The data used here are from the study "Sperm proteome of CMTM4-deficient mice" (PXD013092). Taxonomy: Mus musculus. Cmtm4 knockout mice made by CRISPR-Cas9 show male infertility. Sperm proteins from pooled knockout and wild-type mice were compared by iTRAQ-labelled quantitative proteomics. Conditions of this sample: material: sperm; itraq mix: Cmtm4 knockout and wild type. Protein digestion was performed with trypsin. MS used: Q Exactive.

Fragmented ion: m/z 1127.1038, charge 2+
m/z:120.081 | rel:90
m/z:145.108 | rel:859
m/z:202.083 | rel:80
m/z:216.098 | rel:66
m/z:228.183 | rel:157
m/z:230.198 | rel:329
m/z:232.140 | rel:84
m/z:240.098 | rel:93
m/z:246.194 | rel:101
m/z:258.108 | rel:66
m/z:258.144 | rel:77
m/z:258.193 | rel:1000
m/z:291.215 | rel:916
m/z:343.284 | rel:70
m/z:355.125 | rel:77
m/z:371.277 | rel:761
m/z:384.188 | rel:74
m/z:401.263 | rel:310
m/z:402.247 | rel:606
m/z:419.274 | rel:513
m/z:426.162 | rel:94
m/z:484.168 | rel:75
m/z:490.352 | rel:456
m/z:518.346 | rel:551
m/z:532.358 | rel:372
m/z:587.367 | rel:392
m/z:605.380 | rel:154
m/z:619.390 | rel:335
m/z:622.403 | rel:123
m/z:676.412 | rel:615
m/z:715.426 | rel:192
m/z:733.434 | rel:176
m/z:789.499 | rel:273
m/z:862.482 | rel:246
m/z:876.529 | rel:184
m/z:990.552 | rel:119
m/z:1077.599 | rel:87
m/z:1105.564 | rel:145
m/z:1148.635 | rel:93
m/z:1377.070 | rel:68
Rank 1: [+144.1021]-LLFSQEQDASNSLGSLQK[+144.1021]
Reliability: high, 99%
PTMs: an iTRAQ 4-plex tag on the N-terminus and an iTRAQ 4-plex tag on K18
Precursor mass error: +1.7 ppm
Explained intensity: 91%
Bond coverage: 15 of 17
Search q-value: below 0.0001
From protein: Leucine rich repeat containing 37 (Lrrc37, A2A9H6)
Residues: 3031-3048
Taxon: Mus musculus
What each peak is: imm. F 120.081, cleaved tag 145.108, int(SN) 202.083, int(SQ) 216.098, a1 230.198, int(QE-H2O) 240.098, int(QE) 258.108, int(SLG) 258.144, b1 258.193, y1 291.215, a2 343.284, b2 371.277, y2-H2O 401.263, y2-NH3 402.247, y2 419.274, a3 490.352, b3 518.346, y3 532.358, b4-H2O 587.367, b4 605.380, y4 619.390, y5 676.412, b5-H2O 715.426, b5 733.434, y6 789.499, b6 862.482, y7 876.529, y9 1077.599, b8 1105.564, y10 1148.635